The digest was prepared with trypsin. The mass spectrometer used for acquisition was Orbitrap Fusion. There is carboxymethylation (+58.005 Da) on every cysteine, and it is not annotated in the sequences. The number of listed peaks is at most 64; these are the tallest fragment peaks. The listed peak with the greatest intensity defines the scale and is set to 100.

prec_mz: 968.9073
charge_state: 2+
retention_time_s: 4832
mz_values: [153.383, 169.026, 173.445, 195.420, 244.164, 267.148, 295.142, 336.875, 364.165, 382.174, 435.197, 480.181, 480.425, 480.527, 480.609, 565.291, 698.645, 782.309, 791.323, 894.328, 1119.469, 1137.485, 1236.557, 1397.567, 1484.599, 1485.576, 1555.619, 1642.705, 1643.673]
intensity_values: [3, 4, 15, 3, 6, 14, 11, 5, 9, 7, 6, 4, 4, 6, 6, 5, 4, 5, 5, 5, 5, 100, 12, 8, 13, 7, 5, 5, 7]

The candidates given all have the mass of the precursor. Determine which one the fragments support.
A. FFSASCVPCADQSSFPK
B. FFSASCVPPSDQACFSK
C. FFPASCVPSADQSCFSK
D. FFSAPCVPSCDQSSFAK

Choice A (FFSASCVPCADQSSFPK).

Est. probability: 0.99
Assignments: y2 at 244.164; a2 at 267.148; b2 at 295.142; b3-H2O at 364.165; b3 at 382.174; b4-H2O at 435.197; y5 at 565.291; b7-H2O at 782.309; y10-H2O at 1119.469; y10 at 1137.485; y11 at 1236.557; y12 at 1397.567; y13 at 1484.599; y14 at 1555.619